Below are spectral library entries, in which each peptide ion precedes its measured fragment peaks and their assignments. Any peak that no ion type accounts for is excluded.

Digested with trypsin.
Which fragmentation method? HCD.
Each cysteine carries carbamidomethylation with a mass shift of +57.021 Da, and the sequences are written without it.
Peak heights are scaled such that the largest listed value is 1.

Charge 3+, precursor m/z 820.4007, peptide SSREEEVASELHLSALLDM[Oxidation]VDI
110.072 0.434 [imm. H]
132.102 0.110 [y1]
229.119 0.350 [y2-H2O]
247.129 0.612 [y2]
298.212 0.115 [internal ALL]
328.187 0.508 [y3-H2O]
346.199 0.137 [y3]
362.138 0.122 [internal DM[Oxidation]V]
376.153 0.226 [internal LDM[Oxidation]]
677.815 0.535 [b12++]
718.300 0.159 [b6]
734.356 0.634 [b13++]
768.863 0.134 [b14-H2O++]
777.874 0.226 [b14++]
804.388 1.000 [b15-H2O++]
813.391 0.567 [b15++]
813.893 0.779 [b15++ 13C]
869.933 0.984 [b16++]
888.406 0.152 [b8]
926.477 0.167 [b17++]
983.991 0.564 [b18++]
984.493 0.943 [b18++ 13C]
1057.507 0.529 [b19++]
1104.472 0.196 [b10]
1217.563 0.488 [b11]
Confidence: almost certain

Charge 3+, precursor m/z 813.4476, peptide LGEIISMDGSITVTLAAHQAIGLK
101.071 0.090 [imm. Q]
102.055 0.136 [imm. E]
110.072 0.215 [imm. H]
129.102 0.198 [y1-H2O]
130.086 0.129 [y1-NH3]
143.118 0.085 [a2]
147.113 0.192 [y1]
171.113 0.386 [b2]
240.134 0.138 [internal GSI-H2O]
258.145 0.107 [internal GSI]
272.160 0.150 [a3]
300.155 1.000 [b3]
317.219 0.183 [y3]
385.244 0.256 [a4]
413.240 0.365 [b4]
766.462 0.130 [y7]
837.496 0.187 [y8]
908.533 0.224 [y9]
1021.613 0.152 [y10]
1122.663 0.420 [y11]
1221.730 0.136 [y12]
1322.782 0.238 [y13]
Confidence: almost certain